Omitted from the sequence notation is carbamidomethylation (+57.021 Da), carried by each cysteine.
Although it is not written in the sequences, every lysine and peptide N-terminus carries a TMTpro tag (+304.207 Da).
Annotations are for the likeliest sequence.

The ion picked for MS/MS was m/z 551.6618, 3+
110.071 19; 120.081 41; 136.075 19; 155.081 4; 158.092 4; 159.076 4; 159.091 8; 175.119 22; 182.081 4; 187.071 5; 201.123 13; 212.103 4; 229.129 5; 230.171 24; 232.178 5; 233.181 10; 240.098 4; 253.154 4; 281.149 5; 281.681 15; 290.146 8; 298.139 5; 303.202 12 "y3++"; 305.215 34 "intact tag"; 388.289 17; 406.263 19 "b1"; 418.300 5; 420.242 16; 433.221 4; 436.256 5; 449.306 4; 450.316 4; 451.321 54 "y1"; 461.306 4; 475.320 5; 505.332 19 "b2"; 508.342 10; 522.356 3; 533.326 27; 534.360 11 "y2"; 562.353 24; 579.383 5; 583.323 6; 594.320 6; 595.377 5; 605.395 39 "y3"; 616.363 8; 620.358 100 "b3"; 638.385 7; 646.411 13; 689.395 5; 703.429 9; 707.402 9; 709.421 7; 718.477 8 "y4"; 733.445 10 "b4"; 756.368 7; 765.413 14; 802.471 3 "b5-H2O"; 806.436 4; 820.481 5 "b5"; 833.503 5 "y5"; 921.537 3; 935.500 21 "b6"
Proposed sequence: TVDISDLAT[Dehydrated]K
Conf.: 0.90
Molecular formula: C61[13C]14H127N13[15N]4O23; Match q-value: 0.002; From protein: Histone-lysine N-methyltransferase SETD2 (SETD2, Q9BYW2); Organism: Homo sapiens; Precursor neutral mass: 1651.964 Da; Residues whose order the peaks leave open: none

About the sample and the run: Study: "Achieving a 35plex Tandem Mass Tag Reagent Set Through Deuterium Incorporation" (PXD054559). Species: Homo sapiens. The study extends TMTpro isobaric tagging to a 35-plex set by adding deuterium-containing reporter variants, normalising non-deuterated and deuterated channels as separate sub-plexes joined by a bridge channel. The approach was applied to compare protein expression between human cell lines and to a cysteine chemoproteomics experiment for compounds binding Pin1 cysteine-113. Sample conditions: material: cells. Protease: trypsin. Fragmentation method: HCD.